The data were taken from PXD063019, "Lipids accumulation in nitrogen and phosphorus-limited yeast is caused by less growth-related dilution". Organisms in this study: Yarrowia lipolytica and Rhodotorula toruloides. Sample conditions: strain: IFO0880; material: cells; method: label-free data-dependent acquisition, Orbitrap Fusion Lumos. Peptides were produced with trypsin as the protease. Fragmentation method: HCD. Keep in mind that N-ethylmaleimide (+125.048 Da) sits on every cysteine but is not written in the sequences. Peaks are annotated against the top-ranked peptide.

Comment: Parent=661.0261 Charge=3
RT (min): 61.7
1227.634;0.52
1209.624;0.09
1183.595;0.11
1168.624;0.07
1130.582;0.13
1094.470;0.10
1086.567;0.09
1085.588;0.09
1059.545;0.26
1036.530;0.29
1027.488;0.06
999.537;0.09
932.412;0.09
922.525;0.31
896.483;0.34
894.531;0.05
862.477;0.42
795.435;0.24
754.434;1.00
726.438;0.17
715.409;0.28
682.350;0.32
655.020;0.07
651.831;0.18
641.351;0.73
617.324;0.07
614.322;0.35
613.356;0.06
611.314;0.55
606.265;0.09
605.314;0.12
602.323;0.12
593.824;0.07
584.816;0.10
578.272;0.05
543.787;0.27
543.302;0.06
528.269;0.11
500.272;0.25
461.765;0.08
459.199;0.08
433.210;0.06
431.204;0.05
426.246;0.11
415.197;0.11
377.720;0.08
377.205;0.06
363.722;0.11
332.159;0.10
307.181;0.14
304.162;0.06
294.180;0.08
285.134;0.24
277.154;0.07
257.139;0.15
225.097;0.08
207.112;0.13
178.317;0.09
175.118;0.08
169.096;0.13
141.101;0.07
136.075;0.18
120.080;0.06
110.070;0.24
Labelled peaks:
- 377.205: y3 +TEK
- 611.314: y5 +PH
- 682.350: y6 +A
- 795.435: y7 +L
- 896.483: y8 +T
- 1059.545: y9 +Y
- 1130.582: y10 +A
- 1227.634: y11 +P
- 614.322: y11(2+)
- 528.269: b4
- 641.351: b5 +I
- 754.434: b6 +I
- 377.720: b6(2+)
- 426.246: b7(2+) +P
- 922.525: b8 +A
- 461.765: b8(2+)
- 1085.588: b9 +Y
- 543.302: b9(2+)
- 593.824: b10(2+) +T
- 1209.624: y11-H2O
- 605.314: y11-H2O(2+)
- 1168.624: b10-H2O
- 584.816: b10-H2O(2+)
- 500.272: a4
- 613.356: a5
- 726.438: a6
- 894.531: a8
- 655.020: precursor-H2O(3+)
- 141.101: internal PA-CO
- 169.096: internal PA
- 332.159: internal PAY
- 433.210: internal PAYT
- 110.070: imm. H
- 136.075: imm. Y
Possible identities:
* QRGWIIPAYTLAPHTEK, 0.98
Mods: none
Chemical formula: C92H141N25O24
Theoretical neutral mass: 1980.0581 Da
Error: -0.8 ppm
Bond coverage: 10 of 16
Neutral mass: 1980.056 Da